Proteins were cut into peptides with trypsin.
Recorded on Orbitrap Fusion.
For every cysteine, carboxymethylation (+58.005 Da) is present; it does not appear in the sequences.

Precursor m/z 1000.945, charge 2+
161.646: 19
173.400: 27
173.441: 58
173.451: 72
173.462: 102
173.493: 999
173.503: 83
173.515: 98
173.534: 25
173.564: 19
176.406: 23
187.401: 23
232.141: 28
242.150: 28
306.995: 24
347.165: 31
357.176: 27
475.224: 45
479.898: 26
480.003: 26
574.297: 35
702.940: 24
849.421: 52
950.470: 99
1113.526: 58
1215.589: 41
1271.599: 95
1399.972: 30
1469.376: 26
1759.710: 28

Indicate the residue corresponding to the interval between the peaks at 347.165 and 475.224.
Here the gap is 128.059, a match for glutamine (Q) with its residue mass of 128.059.

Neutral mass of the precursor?
Applying (m/z − 1.00728) × 2 yields 1999.875 Da.

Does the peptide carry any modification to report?
No, none to report.

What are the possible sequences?
LQDEDEGTYTFQVQDGR
Reliability: 0.99
Competing matches: n/a

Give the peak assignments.
y(2) at 232.141, b(2) at 242.150, y(3) at 347.165, b(3) at 357.176, y(4) at 475.224, y(5) at 574.297, y(7) at 849.421, y(8) at 950.470, y(9) at 1113.526, y(11) at 1271.599